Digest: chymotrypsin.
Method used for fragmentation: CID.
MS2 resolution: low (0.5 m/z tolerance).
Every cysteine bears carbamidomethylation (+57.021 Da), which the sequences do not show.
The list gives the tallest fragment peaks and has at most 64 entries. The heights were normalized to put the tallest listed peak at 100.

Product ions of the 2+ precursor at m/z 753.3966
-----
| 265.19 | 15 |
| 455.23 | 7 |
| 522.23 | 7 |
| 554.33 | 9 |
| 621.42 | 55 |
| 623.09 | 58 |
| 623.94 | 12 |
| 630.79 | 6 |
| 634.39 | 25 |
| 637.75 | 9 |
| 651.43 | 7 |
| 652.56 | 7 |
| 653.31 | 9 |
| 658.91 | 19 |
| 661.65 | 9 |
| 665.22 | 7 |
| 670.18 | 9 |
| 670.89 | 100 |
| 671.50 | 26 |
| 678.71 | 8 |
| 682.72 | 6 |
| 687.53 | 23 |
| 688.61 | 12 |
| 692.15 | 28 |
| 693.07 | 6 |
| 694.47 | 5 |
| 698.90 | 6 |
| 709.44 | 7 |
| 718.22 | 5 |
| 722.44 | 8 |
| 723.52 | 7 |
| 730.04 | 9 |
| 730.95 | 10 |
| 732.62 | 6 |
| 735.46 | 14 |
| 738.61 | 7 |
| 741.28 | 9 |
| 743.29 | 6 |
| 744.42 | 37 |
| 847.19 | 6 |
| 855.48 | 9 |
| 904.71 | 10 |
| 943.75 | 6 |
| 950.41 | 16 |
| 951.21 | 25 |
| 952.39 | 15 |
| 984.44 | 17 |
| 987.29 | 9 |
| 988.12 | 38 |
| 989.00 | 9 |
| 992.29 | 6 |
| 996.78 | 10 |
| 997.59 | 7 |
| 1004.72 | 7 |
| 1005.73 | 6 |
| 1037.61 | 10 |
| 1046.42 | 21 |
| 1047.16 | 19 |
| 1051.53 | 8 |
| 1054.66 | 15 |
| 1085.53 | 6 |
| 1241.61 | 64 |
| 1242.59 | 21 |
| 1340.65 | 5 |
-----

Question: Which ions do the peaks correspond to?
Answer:
| m/z | ion |
|---|---|
| 265.19 | y2 |
| 522.23 | y5 |
| 651.43 | y6 |
| 1051.53 | y10 |
| 455.23 | b5 |
| 554.33 | b6 |
| 855.48 | b9 |
| 984.44 | b10 |
| 1085.53 | b11 |
| 1241.61 | b13 |
| 1340.65 | b14 |
| 744.42 | precursor-H2O^2+ |
| 1242.59 | b13 iso1 |

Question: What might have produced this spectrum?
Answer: NLGAVVSDVETGVVF (near certain)

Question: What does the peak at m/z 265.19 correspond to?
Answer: For m/z 265.19, the assignment is y2: the last 2 residues (VF), charge 1+.

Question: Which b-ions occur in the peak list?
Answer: b5, b6, b9, b10, b11, b13 and b14.

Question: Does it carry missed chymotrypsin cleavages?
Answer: No cut occurred after L2, so the count is 1.

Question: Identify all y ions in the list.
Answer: y2, y5, y6 and y10.